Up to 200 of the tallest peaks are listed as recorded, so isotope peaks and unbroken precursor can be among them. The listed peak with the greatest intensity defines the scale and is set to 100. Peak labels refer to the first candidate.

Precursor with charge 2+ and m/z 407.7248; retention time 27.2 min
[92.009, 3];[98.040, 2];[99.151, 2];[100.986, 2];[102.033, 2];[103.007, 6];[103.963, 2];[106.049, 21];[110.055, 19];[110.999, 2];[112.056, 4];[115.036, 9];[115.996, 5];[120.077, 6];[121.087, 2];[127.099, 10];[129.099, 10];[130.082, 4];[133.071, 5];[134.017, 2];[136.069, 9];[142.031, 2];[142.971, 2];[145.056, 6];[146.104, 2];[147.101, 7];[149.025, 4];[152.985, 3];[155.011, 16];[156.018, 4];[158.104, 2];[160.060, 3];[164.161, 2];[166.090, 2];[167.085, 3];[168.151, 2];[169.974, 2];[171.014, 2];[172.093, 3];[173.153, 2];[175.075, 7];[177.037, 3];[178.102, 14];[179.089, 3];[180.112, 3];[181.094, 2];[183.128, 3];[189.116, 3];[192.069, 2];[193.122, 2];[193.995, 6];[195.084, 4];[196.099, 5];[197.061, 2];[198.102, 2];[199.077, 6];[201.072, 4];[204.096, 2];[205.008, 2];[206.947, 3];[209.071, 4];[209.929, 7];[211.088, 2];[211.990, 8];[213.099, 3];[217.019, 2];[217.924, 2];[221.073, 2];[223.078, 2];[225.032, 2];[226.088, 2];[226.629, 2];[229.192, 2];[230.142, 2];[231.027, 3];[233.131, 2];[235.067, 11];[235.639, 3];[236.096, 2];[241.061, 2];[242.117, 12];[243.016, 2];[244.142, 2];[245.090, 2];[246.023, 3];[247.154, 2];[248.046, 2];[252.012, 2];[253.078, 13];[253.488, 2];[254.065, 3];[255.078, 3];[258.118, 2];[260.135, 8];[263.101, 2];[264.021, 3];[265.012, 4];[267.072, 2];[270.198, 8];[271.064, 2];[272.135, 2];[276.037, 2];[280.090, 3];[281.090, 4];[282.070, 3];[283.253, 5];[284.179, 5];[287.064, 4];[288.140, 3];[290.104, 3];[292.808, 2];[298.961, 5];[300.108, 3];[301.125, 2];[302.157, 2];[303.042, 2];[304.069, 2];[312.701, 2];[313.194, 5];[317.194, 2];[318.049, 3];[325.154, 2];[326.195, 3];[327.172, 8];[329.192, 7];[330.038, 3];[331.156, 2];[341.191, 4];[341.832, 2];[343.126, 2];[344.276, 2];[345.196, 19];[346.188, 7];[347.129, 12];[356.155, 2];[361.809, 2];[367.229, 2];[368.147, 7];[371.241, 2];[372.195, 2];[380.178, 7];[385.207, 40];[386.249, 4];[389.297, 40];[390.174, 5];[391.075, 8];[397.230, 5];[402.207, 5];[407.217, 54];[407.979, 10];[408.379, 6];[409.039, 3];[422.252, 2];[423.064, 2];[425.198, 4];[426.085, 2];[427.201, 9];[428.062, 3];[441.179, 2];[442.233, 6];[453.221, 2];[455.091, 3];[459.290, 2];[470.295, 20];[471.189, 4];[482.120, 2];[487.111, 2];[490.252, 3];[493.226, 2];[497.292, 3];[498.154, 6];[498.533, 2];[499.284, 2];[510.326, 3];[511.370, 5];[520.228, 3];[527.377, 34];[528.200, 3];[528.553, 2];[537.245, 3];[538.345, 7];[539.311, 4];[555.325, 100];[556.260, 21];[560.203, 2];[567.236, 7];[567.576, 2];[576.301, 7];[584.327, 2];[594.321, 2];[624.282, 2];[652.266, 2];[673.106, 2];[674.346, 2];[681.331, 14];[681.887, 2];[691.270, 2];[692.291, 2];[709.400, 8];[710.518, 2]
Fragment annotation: y_1 = 106.049; b_2 = 270.198; b_3 = 385.207; b_5 = 555.325; b_7 = 709.400; y_2-H2O = 145.056; y_3-H2O = 242.117; b_7-H2O++ = 346.188
Putative peptide: LRDLGPGS
Assignment confidence: 95%
Could also be: none
Molecular formula: C34H59N11O12
Calculated monoisotopic mass: 813.4345 Da
Precursor mass error: +0.7 ppm
Intensity explained: 19%
Bonds covered: 4 of 7
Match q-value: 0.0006
Neutral mass: 813.435 Da

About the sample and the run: Protease: trypsin. Ion dissociation was performed by HCD.